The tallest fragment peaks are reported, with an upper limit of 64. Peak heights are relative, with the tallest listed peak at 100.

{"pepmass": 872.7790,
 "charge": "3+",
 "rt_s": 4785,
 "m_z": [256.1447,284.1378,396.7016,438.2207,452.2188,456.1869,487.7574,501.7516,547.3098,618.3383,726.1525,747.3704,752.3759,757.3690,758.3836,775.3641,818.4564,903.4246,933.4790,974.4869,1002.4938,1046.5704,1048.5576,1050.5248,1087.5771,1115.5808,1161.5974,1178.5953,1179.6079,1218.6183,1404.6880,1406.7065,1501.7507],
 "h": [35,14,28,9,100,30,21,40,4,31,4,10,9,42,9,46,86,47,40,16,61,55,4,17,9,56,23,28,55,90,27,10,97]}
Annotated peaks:
- 547.3098: y4
- 618.3383: y5 +A
- 818.4564: y7 +SL
- 933.4790: y8 +D
- 1046.5704: y9 +L
- 1161.5974: y10 +D
- 1218.6183: y11 +G
- 1404.6880: y12 +W
- 1501.7507: y13 +P
- 775.3641: b7
- 903.4246: b8 +Q
- 452.2188: b8++
- 1002.4938: b9 +V
- 501.7516: b9++
- 1115.5808: b10 +I
- 757.3690: b7-H2O
- 747.3704: a7
- 256.1447: PW-CO internal
- 284.1378: PW internal
- 456.1869: PWGD internal
Leading candidate: LGLC(cam)HGHQVIPWGDLDSLAMLQR
Confidence: confident, 99%
Mods: carbamidomethylation on C4
Theoretical neutral mass: 2615.3101 Da
Precursor error: +1.9 ppm
Explained intensity: 81%
Source protein: Vacuolar protein sorting-associated protein 29 (VPS29, Q9STT2)
Residues the ladder does not order: L1-H7, S17-L18, M20-R23

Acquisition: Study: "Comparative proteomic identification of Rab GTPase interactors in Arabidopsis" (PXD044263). The sample under study is from Arabidopsis thaliana. Sample conditions: strain: Col-0; material: roots; treatment: naphthyl acetic acid; dose: 5 µM; time: 3 days after treatment (17 days growth); medium: 0.3x Murashige and Skoog, 1% sucrose, liquid; extract: anti-GFP co-immunoprecipitation of crosslinked microsomes. Proteolysis: trypsin. Acquisition instrument: Q Exactive.